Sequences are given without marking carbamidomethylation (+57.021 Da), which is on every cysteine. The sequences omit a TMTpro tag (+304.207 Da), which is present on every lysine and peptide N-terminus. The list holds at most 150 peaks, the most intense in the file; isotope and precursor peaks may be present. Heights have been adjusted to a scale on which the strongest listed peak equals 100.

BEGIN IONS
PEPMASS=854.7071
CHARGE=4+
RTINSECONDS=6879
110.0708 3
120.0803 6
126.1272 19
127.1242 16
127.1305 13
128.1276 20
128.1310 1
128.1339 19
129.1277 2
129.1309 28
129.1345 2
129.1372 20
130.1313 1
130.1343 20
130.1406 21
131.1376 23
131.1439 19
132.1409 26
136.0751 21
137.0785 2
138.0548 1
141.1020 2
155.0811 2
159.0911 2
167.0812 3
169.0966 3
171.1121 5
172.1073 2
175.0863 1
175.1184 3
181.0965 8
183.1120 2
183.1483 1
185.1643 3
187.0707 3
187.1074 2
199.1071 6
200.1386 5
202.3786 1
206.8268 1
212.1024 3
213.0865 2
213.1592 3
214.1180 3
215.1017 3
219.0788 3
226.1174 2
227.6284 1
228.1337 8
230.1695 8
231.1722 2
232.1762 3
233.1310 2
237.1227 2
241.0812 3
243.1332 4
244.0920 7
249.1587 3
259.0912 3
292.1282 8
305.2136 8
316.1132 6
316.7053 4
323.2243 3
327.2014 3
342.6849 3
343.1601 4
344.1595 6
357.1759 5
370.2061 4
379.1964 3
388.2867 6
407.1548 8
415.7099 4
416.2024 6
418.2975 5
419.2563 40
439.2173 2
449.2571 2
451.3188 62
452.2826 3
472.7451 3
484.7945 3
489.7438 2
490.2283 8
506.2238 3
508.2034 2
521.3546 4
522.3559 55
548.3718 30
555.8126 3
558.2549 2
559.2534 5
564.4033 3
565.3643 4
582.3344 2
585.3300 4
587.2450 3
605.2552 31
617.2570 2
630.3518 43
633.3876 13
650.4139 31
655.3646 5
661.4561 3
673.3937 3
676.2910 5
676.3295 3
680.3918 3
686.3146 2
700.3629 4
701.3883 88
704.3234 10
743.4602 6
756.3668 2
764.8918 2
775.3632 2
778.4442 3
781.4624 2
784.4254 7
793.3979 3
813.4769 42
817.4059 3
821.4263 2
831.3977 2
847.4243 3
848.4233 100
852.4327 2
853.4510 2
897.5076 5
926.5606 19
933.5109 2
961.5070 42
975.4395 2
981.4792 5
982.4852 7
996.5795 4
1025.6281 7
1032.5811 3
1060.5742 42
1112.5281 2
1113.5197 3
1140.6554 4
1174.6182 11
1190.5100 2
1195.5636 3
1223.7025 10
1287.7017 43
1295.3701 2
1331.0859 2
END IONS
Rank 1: NPNAM[+15.9949]LVNLEEGLAPTYQDVLYQAK [99%]
PTMs: oxidation on M5
Formula: C140[13C]14H245N33[15N]4O47S
Explained intensity: 81%
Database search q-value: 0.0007
Neutral mass: 3414.799 Da
Order taken from the database: P2-N3, E10-Q18
Peak annotations:
* 451.32 = y1
* 522.36 = y2
* 650.41 = y3
* 813.48 = y4
* 926.56 = y5
* 1025.63 = y6
* 1140.66 = y7
* 419.26 = b1
* 630.35 = b3
* 701.39 = b4
* 848.42 = b5
* 961.51 = b6
* 1060.57 = b7
* 1174.62 = b8
* 1287.70 = b9
* 633.39 = y3-NH3
* 784.43 = b5-CH4SO
* 831.40 = b5-NH3
* 897.51 = b6-CH4SO
* 996.58 = b7-CH4SO
* 1223.70 = b9-CH4SO
* 673.39 = a4
* 933.51 = a6
* 1032.58 = a7
* 141.10 = internal AP-CO
* 169.10 = internal AP
* 171.11 = internal GL
* 181.10 = internal PT-H2O
* 185.16 = internal LV-CO
* 187.07 = internal EG
* 187.11 = internal DV-CO
* 199.11 = internal PT
* 200.14 = internal NL-CO
* 212.10 = internal PN
* 213.16 = internal LV
* 214.12 = internal VN
* 215.10 = internal DV
* 219.08 = internal AM[+15.9949]
* 228.13 = internal NL
* 241.08 = internal EE-H2O
* 243.13 = internal LE
* 244.09 = internal QD
* 259.09 = internal EE
* 292.13 = internal YQ
* 316.11 = internal EEG
* 327.20 = internal LVN
* 343.16 = internal QDV
* 357.18 = internal NLE
* 407.15 = internal YQD
* 490.23 = internal PTYQ
* 506.22 = internal YQDV
* 508.20 = internal TYQD
* 605.26 = internal PTYQD
* 704.32 = internal PTYQDV
* 136.08 = Y immonium
* 305.21 = cleaved tag
* 126.13 = reporter ion
* 127.12 = reporter ion
* 127.13 = reporter ion
* 128.13 = reporter ion
* 128.13 = reporter ion
* 128.13 = reporter ion
* 129.13 = reporter ion
* 129.13 = reporter ion
* 129.13 = reporter ion
* 129.14 = reporter ion
* 130.13 = reporter ion
* 130.13 = reporter ion
* 130.14 = reporter ion
* 131.14 = reporter ion
* 131.14 = reporter ion
* 132.14 = reporter ion
* 137.08 = Y immonium M+1
Probably co-isolated: FLDGDEMTLADCNLLPK (3+), giving y2 548.37, b2 565.36, y3 661.46, b3 680.39, b6 981.48, b7 1112.53

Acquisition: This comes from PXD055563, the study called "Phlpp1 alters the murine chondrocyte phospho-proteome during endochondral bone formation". Source organism: Mus musculus. Sample conditions: material: chondrocytes; extract: total protein (unenriched); fraction: 03. Digestion was done with trypsin. Instrument | Orbitrap Fusion Lumos.